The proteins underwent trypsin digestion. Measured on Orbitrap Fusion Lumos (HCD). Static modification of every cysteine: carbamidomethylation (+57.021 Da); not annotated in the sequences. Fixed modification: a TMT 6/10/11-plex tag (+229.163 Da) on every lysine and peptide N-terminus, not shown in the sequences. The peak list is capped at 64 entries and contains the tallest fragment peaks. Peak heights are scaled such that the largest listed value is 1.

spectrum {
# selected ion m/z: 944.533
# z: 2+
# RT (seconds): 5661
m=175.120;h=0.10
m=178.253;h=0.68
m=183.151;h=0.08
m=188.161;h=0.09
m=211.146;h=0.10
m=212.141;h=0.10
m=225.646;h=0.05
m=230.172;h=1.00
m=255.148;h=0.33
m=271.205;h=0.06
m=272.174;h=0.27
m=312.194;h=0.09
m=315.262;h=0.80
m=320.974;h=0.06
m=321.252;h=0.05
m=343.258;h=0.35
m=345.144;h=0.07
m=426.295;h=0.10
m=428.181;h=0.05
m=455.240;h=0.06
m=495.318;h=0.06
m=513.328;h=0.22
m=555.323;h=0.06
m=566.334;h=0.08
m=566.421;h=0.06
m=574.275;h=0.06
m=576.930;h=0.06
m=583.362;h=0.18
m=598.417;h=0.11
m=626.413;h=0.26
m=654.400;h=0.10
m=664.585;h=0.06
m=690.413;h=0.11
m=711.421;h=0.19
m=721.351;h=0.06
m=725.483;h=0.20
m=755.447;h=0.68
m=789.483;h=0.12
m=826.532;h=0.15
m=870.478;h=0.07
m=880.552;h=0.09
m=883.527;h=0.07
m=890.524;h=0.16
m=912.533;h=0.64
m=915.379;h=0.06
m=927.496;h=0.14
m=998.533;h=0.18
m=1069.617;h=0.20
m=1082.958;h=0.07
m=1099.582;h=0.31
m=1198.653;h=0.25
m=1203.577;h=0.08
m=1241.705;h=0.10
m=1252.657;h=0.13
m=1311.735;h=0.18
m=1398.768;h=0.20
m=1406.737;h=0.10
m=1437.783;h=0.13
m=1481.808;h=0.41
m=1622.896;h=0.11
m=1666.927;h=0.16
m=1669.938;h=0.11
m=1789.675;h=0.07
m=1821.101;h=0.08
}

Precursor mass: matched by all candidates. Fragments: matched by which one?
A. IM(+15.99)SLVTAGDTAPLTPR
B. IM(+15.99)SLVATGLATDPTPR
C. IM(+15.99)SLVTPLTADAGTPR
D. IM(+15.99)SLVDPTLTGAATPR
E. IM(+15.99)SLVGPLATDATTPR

A fits best. Matched b and y ions: 16 for A, 11 for B, 11 for C, 9 for D and 9 for E.

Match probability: 99%
Peaks accounted for: 175.120 -> y1 | 272.174 -> y2 | 583.362 -> y5 | 654.400 -> y6 | 755.447 -> y7 | 870.478 -> y8 | 927.496 -> y9 | 998.533 -> y10 | 1099.582 -> y11 | 1198.653 -> y12 | 1311.735 -> y13 | 1398.768 -> y14 | 343.258 -> b1 | 690.413 -> b4 | 789.483 -> b5 | 890.524 -> b6 | 255.148 -> y2-NH3 | 566.334 -> y5-NH3 | 1481.808 -> y15-CH4SO | 426.295 -> b2-CH4SO | 513.328 -> b3-CH4SO | 626.413 -> b4-CH4SO | 725.483 -> b5-CH4SO | 826.532 -> b6-CH4SO | 1069.617 -> b9-CH4SO | 1241.705 -> b11-CH4SO | 315.262 -> a1 | 912.533 -> p-CH4SO++ | 183.151 -> int PL-CO | 211.146 -> int PL | 312.194 -> int PLT | 345.144 -> int TAGD | 230.172 -> cleaved tag